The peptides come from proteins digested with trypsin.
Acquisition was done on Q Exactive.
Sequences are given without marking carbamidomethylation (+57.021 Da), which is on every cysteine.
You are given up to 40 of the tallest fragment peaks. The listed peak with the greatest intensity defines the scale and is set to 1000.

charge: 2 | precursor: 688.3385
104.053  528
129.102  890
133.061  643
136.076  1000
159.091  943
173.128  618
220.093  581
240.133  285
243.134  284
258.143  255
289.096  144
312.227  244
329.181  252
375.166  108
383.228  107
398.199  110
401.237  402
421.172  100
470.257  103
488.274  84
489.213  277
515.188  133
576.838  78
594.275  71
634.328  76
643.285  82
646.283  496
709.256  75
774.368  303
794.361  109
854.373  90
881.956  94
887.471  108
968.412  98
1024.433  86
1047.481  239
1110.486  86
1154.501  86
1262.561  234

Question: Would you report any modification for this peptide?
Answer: Nope.

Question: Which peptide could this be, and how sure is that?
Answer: ISGACLKPQCEI
P(correct): 0.99

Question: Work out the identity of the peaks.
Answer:
m/z 173.13: a2
m/z 646.28: y5
m/z 774.37: y6
m/z 240.13: b3-H2O
m/z 243.13: y2-H2O
m/z 489.21: b5
m/z 258.14: b3
m/z 329.18: b4
m/z 1047.48: y8
m/z 1262.56: y11
m/z 289.10: int(GAC)
m/z 515.19: int(PQCE)
m/z 887.47: y7
m/z 421.17: y3

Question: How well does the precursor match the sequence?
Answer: Calculation gives m/z 688.3391, hence an error of -0.8 ppm.

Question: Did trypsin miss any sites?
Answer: No.

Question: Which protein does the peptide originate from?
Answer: Abnormal cell migration protein 18-like fibronectin type I domain-containing protein (CELE_F25E2.2, G4SF79), residues 613 to 624.